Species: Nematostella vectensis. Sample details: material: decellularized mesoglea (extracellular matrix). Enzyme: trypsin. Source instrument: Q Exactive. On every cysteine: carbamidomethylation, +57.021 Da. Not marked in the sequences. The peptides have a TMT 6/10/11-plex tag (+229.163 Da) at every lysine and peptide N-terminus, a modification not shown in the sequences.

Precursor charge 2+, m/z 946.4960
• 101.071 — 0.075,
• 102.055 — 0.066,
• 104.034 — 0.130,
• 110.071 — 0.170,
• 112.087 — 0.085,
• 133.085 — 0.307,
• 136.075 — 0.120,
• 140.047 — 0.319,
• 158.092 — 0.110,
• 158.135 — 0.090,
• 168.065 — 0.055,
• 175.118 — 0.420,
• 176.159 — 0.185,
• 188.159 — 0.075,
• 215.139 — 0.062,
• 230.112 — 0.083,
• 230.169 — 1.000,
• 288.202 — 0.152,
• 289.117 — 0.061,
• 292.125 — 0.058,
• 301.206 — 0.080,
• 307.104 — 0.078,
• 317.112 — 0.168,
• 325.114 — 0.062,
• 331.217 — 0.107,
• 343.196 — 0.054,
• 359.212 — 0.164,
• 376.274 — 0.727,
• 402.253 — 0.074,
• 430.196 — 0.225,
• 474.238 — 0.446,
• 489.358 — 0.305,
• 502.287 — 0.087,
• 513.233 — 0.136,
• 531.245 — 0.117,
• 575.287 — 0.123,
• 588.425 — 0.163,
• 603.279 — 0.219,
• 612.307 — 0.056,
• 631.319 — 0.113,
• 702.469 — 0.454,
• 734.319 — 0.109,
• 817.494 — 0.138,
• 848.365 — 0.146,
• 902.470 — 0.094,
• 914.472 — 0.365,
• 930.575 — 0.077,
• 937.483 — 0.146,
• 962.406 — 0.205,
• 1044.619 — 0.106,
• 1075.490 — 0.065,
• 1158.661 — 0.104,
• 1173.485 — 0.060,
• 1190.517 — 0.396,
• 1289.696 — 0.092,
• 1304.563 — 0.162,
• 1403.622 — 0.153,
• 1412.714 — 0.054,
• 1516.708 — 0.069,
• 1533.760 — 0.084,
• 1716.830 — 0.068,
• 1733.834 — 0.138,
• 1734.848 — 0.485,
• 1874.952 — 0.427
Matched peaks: {"376.274": "y1+ +K", "489.358": "y2+ +L", "588.425": "y3+ +V", "702.469": "y4+ +N", "817.494": "y5+ +D", "930.575": "y6+ +L", "1044.619": "y7+ +N", "1158.661": "y8+ +N", "1289.696": "y9+ +M", "1533.760": "y11+ +DE", "359.212": "b1+ +E", "474.238": "b2+ +D", "603.279": "b3+ +E", "734.319": "b4+ +M", "848.365": "b5+ +N", "962.406": "b6+ +N", "1075.490": "b7+ +L", "1190.517": "b8+ +D", "1304.563": "b9+ +N", "1403.622": "b10+ +V", "1516.708": "b11+ +L", "1173.485": "b8-NH3+", "331.217": "a1+", "575.287": "a3+", "937.483": "parent-H2O++", "102.055": "imm(E)", "230.169": "intact tag"}
Suggested sequence: EDEMNNLDNVLK
Conf.: very high, 99%
Theoretical neutral mass: 1890.9763 Da
Error: +0.6 ppm
Backbone bonds with an ion: 11 of 11
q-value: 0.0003
Observed mass: 1890.977 Da